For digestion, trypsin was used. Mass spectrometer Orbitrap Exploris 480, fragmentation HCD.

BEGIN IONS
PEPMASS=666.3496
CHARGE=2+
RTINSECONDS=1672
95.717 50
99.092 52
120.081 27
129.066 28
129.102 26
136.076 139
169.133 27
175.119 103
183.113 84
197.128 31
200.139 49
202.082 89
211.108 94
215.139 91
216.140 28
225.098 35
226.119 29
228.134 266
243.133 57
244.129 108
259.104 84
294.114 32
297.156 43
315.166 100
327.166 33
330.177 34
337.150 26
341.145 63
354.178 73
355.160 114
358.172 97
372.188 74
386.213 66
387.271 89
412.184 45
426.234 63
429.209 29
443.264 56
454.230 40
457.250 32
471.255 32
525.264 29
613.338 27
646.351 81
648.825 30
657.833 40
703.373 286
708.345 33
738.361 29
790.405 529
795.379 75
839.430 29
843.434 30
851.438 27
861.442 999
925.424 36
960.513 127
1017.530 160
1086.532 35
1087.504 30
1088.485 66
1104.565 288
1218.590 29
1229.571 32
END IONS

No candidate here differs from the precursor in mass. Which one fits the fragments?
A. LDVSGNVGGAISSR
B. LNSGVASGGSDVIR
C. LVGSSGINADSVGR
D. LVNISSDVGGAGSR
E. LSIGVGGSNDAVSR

B, peptide LNSGVASGGSDVIR. Matches among the b and y ions: 2 for A, 13 for B, 2 for C, 2 for D and 2 for E.

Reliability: 99%
What each peak is: 175.119 [y1]; 200.139 [a2]; 202.082 [internal NS]; 211.108 [b2-NH3]; 226.119 [internal SGV-H2O]; 228.134 [b2]; 244.129 [internal SGV]; 259.104 [internal NSG]; 297.156 [b3-H2O]; 315.166 [b3]; 354.178 [b4-H2O]; 355.160 [b4-NH3]; 358.172 [internal NSGV]; 372.188 [b4]; 387.271 [y3]; 443.264 [a5]; 454.230 [b5-NH3]; 471.255 [b5]; 525.264 [b6-NH3]; 646.351 [y6]; 657.833 [precursor-NH3 2+]; 703.373 [y7]; 790.405 [y8]; 843.434 [y9-H2O]; 861.442 [y9]; 960.513 [y10]; 1017.530 [y11]; 1104.565 [y12]